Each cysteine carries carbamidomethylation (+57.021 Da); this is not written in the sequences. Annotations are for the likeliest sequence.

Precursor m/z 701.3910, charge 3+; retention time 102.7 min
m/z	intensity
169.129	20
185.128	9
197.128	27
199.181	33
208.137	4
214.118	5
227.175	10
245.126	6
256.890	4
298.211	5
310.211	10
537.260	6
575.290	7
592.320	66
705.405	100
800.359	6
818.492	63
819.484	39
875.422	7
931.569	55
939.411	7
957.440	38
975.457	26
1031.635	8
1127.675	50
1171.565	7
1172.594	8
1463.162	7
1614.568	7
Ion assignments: y5 (705.405), y4 (592.320), y6 (818.492), y7 (931.569), y9 (1127.675), b10-H2O (957.440), a2 (199.181), int PV (197.128), b10 (975.457), b2 (227.175), b3-H2O (310.211), b12 (1171.565), y4-NH3 (575.290)
Hits:
  LLTGTSDDTAPVILLW(+3.99)NLR - very low

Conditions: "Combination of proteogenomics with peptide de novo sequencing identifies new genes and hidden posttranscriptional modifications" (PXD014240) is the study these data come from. organism=Sordaria macrospora. Proteins were subjected to digestion with trypsin.